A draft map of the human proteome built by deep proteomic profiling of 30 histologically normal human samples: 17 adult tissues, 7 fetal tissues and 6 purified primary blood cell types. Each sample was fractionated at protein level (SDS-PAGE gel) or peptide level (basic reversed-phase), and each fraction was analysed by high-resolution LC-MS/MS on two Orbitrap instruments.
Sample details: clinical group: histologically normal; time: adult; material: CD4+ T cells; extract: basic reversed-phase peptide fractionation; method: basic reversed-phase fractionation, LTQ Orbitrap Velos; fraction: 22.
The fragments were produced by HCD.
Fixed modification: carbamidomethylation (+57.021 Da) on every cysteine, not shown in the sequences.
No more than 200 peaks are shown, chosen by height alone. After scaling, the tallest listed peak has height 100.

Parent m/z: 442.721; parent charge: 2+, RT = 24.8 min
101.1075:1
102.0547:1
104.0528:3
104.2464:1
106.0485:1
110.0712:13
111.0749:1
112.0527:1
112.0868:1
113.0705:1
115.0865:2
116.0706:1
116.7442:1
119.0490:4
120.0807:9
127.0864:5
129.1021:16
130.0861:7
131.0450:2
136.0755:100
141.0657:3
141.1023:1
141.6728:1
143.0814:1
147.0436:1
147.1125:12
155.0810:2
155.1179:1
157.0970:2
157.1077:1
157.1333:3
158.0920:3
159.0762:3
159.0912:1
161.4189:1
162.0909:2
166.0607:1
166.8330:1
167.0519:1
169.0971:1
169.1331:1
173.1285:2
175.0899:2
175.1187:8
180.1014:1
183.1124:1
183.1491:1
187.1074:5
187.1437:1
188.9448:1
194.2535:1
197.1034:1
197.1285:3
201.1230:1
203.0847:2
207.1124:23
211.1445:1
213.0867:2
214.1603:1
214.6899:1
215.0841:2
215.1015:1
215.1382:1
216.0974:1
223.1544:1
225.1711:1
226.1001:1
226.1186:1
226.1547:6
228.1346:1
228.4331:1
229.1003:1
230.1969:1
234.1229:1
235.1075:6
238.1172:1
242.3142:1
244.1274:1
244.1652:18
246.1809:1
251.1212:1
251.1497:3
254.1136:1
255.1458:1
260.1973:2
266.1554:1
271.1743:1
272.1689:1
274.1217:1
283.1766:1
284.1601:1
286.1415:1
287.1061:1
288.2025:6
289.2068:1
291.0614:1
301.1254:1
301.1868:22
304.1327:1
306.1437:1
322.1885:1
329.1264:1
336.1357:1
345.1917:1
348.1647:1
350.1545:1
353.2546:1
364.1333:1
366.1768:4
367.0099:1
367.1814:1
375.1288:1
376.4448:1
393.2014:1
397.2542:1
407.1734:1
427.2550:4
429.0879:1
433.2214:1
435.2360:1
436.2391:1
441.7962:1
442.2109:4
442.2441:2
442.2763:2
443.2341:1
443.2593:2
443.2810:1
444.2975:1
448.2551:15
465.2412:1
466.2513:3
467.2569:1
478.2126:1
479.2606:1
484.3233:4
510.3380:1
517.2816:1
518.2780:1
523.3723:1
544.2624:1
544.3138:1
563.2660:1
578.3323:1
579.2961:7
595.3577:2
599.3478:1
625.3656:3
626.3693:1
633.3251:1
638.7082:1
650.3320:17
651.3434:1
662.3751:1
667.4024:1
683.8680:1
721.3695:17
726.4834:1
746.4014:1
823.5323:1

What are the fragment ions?
- y1+, 147.1125
- y2+, 244.1652
- y3+, 301.1868
- y4+, 448.2551
- y5+, 579.2961
- y6+, 650.3320
- y7+, 721.3695
- b2+, 235.1075
- b3+, 306.1437
- y1-H2O+, 129.1021
- y1-NH3+, 130.0861
- y2-H2O+, 226.1547
- y3-H2O+, 283.1766
- y3-NH3+, 284.1601
- a2+, 207.1124
- int. AA-CO, 115.0865
- int. GP-CO, 127.0864
- int. AA, 143.0814
- int. GP, 155.0810
- int. AM-CO, 175.0899
- int. AM, 203.0847
- int. AAM, 274.1217
- int. MFG, 336.1357
- int. AMF, 350.1545
- int. AMFG, 407.1734
- imm. K, 101.1075
- imm. M, 104.0528
- imm. F, 120.0807
- imm. Y, 136.0755

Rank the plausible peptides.
YAAMFGPK
Reliability: very strong